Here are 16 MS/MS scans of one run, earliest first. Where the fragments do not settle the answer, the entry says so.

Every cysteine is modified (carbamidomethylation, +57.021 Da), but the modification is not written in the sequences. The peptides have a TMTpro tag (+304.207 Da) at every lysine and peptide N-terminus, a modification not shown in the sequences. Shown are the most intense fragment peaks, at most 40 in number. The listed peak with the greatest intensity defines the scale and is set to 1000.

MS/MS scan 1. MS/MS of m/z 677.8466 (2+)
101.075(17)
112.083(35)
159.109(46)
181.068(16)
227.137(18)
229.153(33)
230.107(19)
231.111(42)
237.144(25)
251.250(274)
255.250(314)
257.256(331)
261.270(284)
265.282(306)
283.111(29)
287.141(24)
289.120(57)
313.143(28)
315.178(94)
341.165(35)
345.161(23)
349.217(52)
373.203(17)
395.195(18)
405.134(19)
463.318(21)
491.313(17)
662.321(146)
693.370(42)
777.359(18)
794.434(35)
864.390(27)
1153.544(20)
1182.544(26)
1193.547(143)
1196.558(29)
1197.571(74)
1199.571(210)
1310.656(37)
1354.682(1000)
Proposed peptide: SVSDTQSNGR
Est. probability: 0.90
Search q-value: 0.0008
Fragment ions: 463.318: a2 | 491.313: b2 | 662.321: y6 | 693.370: b4 | 777.359: y7 | 794.434: b5 | 864.390: y8

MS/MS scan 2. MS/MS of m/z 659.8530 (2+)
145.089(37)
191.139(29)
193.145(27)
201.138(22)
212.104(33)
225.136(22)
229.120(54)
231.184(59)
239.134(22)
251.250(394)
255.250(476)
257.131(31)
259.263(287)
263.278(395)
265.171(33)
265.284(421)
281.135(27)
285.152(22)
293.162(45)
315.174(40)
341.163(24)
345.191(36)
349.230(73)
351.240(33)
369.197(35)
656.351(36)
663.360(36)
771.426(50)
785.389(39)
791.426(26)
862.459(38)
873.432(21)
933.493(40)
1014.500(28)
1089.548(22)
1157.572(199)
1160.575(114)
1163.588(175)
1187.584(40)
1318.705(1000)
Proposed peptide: AASEQAAPNR
Est. probability: 0.90
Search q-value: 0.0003
Fragment ions: 656.351: y6 | 663.360: b4 | 785.389: y7 | 791.426: b5 | 862.459: b6 | 933.493: b7 | 1318.705: p

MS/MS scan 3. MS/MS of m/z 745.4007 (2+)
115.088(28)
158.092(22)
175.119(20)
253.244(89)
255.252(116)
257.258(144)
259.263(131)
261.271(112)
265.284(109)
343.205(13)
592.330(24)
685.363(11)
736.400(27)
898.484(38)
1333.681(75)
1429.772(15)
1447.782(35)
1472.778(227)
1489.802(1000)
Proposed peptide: TADGRPQEVGR
Est. probability: 0.90
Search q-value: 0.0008
Fragment ions: 158.092: y1-NH3 | 175.119: y1 | 592.330: b3 | 685.363: y6 | 736.400: p-H2O^2 | 898.484: y8 | 1489.802: p

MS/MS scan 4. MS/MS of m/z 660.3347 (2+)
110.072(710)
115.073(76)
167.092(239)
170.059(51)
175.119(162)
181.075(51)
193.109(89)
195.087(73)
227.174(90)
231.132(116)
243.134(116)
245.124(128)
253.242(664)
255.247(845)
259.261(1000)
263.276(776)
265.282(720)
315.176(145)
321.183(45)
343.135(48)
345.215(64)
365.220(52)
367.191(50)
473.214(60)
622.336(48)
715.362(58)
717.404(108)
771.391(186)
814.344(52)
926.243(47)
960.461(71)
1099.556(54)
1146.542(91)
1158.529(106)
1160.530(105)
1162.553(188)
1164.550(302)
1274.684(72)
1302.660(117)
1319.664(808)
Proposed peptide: EDGHMVTAR
Est. probability: 0.90
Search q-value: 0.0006
Fragment ions: 110.072: Imm-H | 175.119: y1 | 771.391: y7 | 1319.664: p

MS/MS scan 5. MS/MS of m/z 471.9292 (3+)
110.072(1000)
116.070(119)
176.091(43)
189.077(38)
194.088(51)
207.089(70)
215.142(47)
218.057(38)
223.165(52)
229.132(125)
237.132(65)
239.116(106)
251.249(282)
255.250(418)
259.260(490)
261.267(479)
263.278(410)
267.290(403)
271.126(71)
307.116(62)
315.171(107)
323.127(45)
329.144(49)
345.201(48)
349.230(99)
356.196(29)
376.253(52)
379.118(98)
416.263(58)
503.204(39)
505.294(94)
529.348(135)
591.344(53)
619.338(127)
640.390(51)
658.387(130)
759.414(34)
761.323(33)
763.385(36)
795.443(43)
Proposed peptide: AENHELLQR
Est. probability: 0.99
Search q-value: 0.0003
Fragment ions: 110.072: Imm-H | 376.253: b1 | 416.263: y3 | 505.294: b2 | 529.348: y4 | 591.344: a3 | 619.338: b3 | 658.387: y5 | 795.443: y6

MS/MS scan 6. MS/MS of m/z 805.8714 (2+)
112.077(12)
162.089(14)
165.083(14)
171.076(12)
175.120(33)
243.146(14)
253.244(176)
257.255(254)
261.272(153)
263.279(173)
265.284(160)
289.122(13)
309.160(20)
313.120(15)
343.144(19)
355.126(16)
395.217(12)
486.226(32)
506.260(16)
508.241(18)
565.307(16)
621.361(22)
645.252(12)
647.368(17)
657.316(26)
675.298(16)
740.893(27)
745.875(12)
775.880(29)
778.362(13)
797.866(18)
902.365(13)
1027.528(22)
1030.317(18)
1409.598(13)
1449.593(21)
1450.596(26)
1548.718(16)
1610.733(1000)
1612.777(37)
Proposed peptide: SNWEDQEQDR
Est. probability: 0.60
Fragment ions: 175.120: y1 | 675.298: y5 | 902.365: y7-NH3 | 1610.733: p

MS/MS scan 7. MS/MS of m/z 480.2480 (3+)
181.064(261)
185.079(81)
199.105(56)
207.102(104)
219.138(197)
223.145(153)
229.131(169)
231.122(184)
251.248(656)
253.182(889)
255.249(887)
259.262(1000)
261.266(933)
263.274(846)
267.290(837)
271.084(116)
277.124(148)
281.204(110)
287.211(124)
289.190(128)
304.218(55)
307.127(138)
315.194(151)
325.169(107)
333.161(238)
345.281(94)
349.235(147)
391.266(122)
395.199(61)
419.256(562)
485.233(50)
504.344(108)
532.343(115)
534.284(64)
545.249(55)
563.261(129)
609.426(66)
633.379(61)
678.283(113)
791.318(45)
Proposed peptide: NLTQDEMQR
Est. probability: 0.90
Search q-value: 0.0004
Fragment ions: 391.266: a1 | 419.256: b1 | 504.344: a2 | 532.343: b2 | 545.249: y4-H2O | 563.261: y4 | 633.379: b3 | 678.283: y5

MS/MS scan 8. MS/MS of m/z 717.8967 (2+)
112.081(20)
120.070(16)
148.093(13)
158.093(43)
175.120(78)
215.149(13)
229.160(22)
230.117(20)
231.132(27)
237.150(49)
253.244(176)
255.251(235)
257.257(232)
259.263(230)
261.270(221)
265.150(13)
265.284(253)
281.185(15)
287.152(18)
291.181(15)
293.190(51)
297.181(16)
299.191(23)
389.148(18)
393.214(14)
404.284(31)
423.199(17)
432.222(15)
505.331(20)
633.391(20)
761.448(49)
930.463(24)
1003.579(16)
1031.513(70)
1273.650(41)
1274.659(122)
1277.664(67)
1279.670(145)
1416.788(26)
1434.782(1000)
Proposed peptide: VTQQLEQER
Est. probability: 0.90
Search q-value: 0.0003
Fragment ions: 158.093: y1-NH3 | 175.120: y1 | 404.284: b1 | 432.222: y3 | 505.331: b2 | 633.391: b3 | 761.448: b4 | 930.463: y7 | 1003.579: b6 | 1031.513: y8 | 1434.782: p

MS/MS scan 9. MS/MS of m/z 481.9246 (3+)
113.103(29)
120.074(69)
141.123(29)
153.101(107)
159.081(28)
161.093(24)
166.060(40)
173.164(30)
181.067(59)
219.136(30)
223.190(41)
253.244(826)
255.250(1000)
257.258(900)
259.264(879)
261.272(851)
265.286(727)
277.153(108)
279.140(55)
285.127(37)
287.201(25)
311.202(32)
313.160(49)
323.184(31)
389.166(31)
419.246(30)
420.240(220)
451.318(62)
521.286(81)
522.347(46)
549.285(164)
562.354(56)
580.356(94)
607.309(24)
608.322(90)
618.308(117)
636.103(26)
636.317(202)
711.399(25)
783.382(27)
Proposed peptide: DESPMEK
Est. probability: 0.99
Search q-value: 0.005
Fragment ions: 420.240: b1 | 451.318: y1 | 521.286: a2 | 549.285: b2 | 562.354: y2-H2O | 580.356: y2 | 608.322: a3 | 618.308: b3-H2O | 636.317: b3 | 711.399: y3

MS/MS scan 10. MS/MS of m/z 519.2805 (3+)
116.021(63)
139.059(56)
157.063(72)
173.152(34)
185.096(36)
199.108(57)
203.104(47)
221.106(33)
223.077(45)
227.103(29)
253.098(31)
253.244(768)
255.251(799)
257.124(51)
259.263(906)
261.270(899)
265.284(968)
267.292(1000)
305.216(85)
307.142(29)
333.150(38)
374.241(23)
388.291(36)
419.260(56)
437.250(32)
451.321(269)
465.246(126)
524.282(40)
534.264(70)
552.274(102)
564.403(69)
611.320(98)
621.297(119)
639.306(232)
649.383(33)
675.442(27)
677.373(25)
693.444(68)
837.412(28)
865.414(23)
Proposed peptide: NPEAEEMK
Est. probability: 0.90
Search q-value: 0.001
Fragment ions: 305.216: whole tag | 419.260: b1 | 451.321: y1

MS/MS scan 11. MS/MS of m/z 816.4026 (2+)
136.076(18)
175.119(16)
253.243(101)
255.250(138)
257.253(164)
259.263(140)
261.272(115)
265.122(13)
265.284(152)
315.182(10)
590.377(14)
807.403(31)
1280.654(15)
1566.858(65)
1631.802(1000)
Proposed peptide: SVVEYEAQCSR
Est. probability: 0.60
Fragment ions: 136.076: Imm-Y | 175.119: y1 | 590.377: b3 | 807.403: p-H2O^2 | 1631.802: p

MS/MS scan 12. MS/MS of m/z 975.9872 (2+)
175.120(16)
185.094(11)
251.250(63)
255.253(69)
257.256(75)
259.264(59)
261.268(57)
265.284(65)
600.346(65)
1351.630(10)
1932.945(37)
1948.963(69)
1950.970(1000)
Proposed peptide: INNSADTSEDPSLQR
Est. probability: 0.60
Fragment ions: 175.120: y1 | 600.346: y5 | 1351.630: b10 | 1950.970: p

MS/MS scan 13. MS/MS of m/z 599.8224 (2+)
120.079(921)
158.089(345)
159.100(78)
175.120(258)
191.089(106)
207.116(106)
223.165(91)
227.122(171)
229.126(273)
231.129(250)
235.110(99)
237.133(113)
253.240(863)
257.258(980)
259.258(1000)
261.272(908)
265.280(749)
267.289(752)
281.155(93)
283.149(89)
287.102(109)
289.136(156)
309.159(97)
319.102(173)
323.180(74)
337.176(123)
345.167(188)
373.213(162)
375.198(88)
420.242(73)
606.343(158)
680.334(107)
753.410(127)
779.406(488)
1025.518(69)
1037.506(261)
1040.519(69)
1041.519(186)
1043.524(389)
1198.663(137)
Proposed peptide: DVSFAEAR
Est. probability: 0.99
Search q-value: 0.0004
Fragment ions: 120.079: Imm-F | 175.120: y1 | 229.126: y2-NH3 | 375.198: y3 | 420.242: b1 | 606.343: b3 | 680.334: y6 | 753.410: b4 | 779.406: y7

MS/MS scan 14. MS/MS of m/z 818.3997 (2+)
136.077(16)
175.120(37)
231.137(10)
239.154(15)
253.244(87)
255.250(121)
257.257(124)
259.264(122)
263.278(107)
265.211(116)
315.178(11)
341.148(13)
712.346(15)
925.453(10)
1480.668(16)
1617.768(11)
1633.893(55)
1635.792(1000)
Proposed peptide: DYESQSNSVFR
Est. probability: 0.60
Fragment ions: 136.077: Imm-Y | 175.120: y1 | 712.346: b3 | 1635.792: p

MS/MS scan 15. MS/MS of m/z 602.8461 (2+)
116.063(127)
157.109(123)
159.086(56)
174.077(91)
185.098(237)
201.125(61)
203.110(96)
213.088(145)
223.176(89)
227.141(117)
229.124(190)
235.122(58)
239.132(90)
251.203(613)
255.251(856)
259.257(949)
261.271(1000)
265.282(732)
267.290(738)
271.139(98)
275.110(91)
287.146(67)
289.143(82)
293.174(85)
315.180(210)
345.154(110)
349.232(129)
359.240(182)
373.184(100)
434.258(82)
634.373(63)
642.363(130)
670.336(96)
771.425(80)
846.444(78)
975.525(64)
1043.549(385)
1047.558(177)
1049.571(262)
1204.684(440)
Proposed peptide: ELSPDIAR
Est. probability: 0.90
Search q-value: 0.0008
Fragment ions: 157.109: y1-H2O | 229.124: y4-NH3^2 | 359.240: y3 | 434.258: b1 | 634.373: b3 | 771.425: y7 | 846.444: b5 | 1204.684: p

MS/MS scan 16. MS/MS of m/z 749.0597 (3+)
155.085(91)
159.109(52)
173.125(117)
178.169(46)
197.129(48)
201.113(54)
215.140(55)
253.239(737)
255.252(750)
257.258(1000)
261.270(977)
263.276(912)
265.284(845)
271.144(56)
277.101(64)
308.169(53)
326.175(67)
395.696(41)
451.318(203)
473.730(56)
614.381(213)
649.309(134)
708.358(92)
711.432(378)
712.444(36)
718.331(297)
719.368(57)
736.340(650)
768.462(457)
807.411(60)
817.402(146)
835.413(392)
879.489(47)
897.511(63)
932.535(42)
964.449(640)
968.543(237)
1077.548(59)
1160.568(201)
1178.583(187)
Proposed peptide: DDNSVELTVAEGPYK
Est. probability: 0.90
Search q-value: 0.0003
Fragment ions: 197.129: LT-H2O internal | 215.140: LT internal | 451.318: y1 | 614.381: y2 | 649.309: b3 | 711.432: y3 | 718.331: b4-H2O | 736.340: b4 | 768.462: y4 | 807.411: a5 | 817.402: b5-H2O | 835.413: b5 | 879.489: y5-H2O | 897.511: y5 | 964.449: b6 | 968.543: y6 | 1077.548: b7 | 1160.568: b8-H2O | 1178.583: b8

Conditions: In terms of species, the sample is from Cricetulus griseus. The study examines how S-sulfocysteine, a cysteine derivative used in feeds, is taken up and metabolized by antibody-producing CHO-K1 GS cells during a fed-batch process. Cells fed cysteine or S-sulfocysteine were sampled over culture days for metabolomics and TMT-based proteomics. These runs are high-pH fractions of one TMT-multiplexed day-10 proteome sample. Conditions of this sample: run type: fraction series; strain: CHO-K1 GS; material: cells; extract: tryptic peptides, high pH reversed-phase fraction; fraction: fraction 1. The protease used was trypsin. Instrument | timsTOF Pro.